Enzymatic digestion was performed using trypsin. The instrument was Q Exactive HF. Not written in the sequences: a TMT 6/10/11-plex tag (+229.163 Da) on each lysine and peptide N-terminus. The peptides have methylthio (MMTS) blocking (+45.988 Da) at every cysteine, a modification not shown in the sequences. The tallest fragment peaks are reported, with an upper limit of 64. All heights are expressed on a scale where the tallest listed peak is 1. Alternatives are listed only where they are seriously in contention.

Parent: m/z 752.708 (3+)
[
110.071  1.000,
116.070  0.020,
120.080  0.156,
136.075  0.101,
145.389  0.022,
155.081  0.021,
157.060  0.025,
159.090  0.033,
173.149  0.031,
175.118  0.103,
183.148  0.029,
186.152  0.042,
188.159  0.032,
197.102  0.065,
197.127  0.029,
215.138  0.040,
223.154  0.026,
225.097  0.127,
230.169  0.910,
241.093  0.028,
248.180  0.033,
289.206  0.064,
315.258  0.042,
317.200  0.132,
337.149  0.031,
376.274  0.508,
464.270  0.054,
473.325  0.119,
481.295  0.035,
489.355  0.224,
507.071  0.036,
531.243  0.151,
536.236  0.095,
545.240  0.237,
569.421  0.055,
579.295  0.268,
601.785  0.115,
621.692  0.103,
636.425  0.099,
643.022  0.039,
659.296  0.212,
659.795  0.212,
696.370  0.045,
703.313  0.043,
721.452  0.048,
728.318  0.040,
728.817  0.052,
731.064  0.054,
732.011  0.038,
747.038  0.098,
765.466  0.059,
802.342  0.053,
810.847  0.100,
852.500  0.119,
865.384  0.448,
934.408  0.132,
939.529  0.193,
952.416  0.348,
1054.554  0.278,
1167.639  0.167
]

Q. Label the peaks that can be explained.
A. 110.071 -> H immonium; 120.080 -> F immonium; 197.102 -> internal SH-CO; 225.097 -> internal SH; 230.169 -> intact tag; 289.206 -> a1; 317.200 -> b1; 376.274 -> y1; 464.270 -> b2; 489.355 -> y2; 536.236 -> b8-H2O²⁺; 545.240 -> b8²⁺; 579.295 -> b3; 601.785 -> b9²⁺; 636.425 -> y3; 659.296 -> b10²⁺; 659.795 -> b10²⁺+i; 696.370 -> y10²⁺; 747.038 -> prec-NH3³⁺; 765.466 -> y4; 802.342 -> b13-NH3²⁺; 810.847 -> b13²⁺; 852.500 -> y5; 865.384 -> b6; 934.408 -> b7-H2O; 939.529 -> y6; 952.416 -> b7; 1054.554 -> y7; 1167.639 -> y8

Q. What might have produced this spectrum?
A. SFDNGDSHLDSSEFLK (0.99)

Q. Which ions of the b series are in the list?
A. b1, b2, b3, b6, b7, b8, b9, b10 and b13.

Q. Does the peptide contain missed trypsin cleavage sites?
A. None.

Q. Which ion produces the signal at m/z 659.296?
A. The identity of the m/z 659.296 peak is b10²⁺: the first 10 residues (SFDNGDSHLD), charge 2+.